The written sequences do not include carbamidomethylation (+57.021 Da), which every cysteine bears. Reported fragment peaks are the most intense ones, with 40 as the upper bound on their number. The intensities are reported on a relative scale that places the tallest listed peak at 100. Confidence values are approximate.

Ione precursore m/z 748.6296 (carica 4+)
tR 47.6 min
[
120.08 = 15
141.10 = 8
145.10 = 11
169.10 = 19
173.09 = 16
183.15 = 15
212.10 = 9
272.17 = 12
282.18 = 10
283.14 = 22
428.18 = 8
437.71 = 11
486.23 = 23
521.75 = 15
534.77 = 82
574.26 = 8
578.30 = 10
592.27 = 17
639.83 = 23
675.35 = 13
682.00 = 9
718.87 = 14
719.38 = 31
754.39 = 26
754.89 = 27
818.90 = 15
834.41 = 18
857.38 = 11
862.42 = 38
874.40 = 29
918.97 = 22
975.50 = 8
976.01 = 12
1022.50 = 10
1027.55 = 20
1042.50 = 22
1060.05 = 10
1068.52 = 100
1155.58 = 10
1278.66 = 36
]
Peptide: TAFSANPANPAILSEASAPIPHDGNLYPR
Match confidence: confident
Molecular formula: C133H203N37O42; Monoisotopic mass: 2990.4886 Da; Precursor error: +0.2 ppm; Intensity explained: 87%; Bond coverage: 16 of 28; From protein: Syntenin-1 (SDCBP, O00560); Protein positions: 20-48; Organism: Homo sapiens; Residues the ladder does not order: T1-A2, F3-N6, P7-N9, P10-A11, P19-I20, G24-Y27, P28-R29
Assigned peaks:
272.17: y2
719.38: y6
834.41: y7
486.23: y8++
1068.52: y9
534.77: y9++
1278.66: y11
639.83: y11++
675.35: y12++
718.87: y13++
754.39: y14++
818.90: y15++
862.42: y16++
918.97: y17++
975.50: y18++
173.09: b2
592.27: b6
874.40: b9
1042.50: b11
1155.58: b12
574.26: b6-H2O
857.38: b9-NH3
145.10: a2
141.10: int. PA-CO
169.10: int. PA
212.10: int. NP
282.18: int. PAI
283.14: int. ANP
120.08: imm. F
754.89: y14++ M+1
976.01: y18++ M+1

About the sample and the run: Organism: Homo sapiens. Tandem mass spectra were obtained by HCD.